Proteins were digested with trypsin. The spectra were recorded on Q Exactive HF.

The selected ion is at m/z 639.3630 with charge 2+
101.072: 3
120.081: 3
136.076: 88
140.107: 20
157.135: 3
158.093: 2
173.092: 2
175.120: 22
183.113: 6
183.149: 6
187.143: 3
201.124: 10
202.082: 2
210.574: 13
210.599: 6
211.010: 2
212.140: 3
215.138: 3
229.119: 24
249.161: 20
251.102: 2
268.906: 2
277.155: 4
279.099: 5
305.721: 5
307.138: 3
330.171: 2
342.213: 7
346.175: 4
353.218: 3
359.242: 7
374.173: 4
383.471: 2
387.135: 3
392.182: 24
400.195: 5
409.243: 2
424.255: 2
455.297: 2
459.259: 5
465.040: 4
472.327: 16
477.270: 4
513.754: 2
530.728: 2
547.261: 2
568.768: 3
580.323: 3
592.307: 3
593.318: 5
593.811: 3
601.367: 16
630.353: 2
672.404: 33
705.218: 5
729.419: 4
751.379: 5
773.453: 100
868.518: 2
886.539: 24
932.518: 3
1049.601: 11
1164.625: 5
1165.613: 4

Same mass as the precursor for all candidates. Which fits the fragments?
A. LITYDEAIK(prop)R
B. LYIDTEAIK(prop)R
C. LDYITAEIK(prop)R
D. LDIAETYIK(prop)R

C
Matched b and y ions per candidate: 5 for A, 7 for B, 11 for C and 6 for D.

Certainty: very likely
Fragment matches: 175.120 = y1, 359.242 = y2, 472.327 = y3, 601.367 = y4, 672.404 = y5, 773.453 = y6, 886.539 = y7, 1049.601 = y8, 1164.625 = y9, 229.119 = b2, 392.182 = b3, 158.093 = y1-NH3, 342.213 = y2-NH3, 455.297 = y3-NH3, 868.518 = y7-H2O, 374.173 = b3-H2O, 201.124 = a2, 630.353 = parent-H2O 2+, 173.092 = int. TA, 187.143 = int. IT-CO, 215.138 = int. IT, 249.161 = int. YI-CO, 251.102 = int. DY-CO, 277.155 = int. YI, 279.099 = int. DY, 136.076 = immonium Y